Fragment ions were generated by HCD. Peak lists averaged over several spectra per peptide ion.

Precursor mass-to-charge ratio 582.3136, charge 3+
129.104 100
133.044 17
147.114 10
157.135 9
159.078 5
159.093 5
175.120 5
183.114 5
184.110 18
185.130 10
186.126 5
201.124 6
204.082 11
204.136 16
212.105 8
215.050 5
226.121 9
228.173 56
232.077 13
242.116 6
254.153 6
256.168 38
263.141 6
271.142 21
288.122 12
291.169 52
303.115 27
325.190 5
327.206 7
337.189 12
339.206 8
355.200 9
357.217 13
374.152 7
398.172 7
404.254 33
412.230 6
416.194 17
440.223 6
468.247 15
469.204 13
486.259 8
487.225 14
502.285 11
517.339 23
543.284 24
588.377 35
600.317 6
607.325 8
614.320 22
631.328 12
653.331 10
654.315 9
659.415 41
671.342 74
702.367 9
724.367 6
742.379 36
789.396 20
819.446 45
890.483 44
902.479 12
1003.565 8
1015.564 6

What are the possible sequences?
[Carbamidomethyl]-VVTEGAGALAC[Carbamidomethyl]AALLSGK
Conf.: 0.99

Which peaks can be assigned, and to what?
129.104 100 a1
133.044 17 imm. C(cam)
147.114 10 y1
157.135 9 internal AL-CO
159.078 5 unassigned
159.093 5 unassigned
175.120 5 unassigned
183.114 5 internal VT-H2O
184.110 18 unassigned
185.130 10 internal AL
186.126 5 y2-H2O
201.124 6 internal VT
204.082 11 internal AC[Carbamidomethyl]-CO
204.136 16 y2
212.105 8 unassigned
215.050 5 unassigned
226.121 9 unassigned
228.173 56 a2
232.077 13 internal AC[Carbamidomethyl]
242.116 6 unassigned
254.153 6 unassigned
256.168 38 b2
263.141 6 unassigned
271.142 21 unassigned
288.122 12 internal TEG
291.169 52 y3
303.115 27 internal AC[Carbamidomethyl]A
325.190 5 unassigned
327.206 7 unassigned
337.189 12 unassigned
339.206 8 b3-H2O
355.200 9 unassigned
357.217 13 b3
374.152 7 internal AC[Carbamidomethyl]AA
398.172 7 unassigned
404.254 33 y4
412.230 6 unassigned
416.194 17 internal ALAC[Carbamidomethyl]
440.223 6 unassigned
468.247 15 b4-H2O
469.204 13 unassigned
486.259 8 b4
487.225 14 unassigned
502.285 11 y10^2
517.339 23 y5
543.284 24 b5
588.377 35 y6
600.317 6 unassigned
607.325 8 unassigned
614.320 22 b6
631.328 12 unassigned
653.331 10 b7-H2O
654.315 9 unassigned
659.415 41 y7
671.342 74 b7
702.367 9 unassigned
724.367 6 b8-H2O
742.379 36 b8
789.396 20 unassigned
819.446 45 y8
890.483 44 y9
902.479 12 unassigned
1003.565 8 y10
1015.564 6 unassigned

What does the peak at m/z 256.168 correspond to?
It is b2 at m/z 256.168: the first 2 residues (VV), charge 1+.

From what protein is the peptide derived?
L-threonine dehydratase catabolic TdcB (tdcB, P0AGF6), residues 279 to 296.

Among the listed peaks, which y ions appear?
y1, y2, y3, y4, y5, y6, y7, y8, y9 and y10.

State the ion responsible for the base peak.
Identity of m/z 129.104: a1 - the first residue (V), charge 1+, minus CO.